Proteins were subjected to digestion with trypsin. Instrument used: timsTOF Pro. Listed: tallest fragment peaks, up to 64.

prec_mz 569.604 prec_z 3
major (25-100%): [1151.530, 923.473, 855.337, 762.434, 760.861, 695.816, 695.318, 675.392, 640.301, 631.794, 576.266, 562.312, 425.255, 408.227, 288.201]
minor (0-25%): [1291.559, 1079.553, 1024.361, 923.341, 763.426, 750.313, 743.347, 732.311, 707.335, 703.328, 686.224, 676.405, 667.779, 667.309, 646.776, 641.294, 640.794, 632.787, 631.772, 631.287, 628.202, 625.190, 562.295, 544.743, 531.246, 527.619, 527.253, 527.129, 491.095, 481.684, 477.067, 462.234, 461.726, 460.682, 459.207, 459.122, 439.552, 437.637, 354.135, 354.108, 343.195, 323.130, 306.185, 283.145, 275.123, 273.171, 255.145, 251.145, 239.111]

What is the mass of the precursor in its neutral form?
1705.790 Da; that is (m/z − 1.00728) times 3.

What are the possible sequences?
WLQQDNC[Carbamidomethyl]SLHHLR [0.99]

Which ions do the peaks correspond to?
mz,ion
288.201,y2
425.255,y3
562.312,y4
675.392,y5
762.434,y6
461.726,y7^2+
1151.530,y9
576.266,y9^2+
640.301,y10^2+
760.861,y12^2+
408.227,y3-NH3
631.287,y10-H2O^2+
631.794,y10-NH3^2+
695.318,y11-H2O^2+
695.816,y11-NH3^2+
632.787,b10-H2O^2+
251.145,int. LH
275.123,int. HH

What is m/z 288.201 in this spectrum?
The signal at m/z 288.201 is annotated y2: the last 2 residues (LR), charge 1+.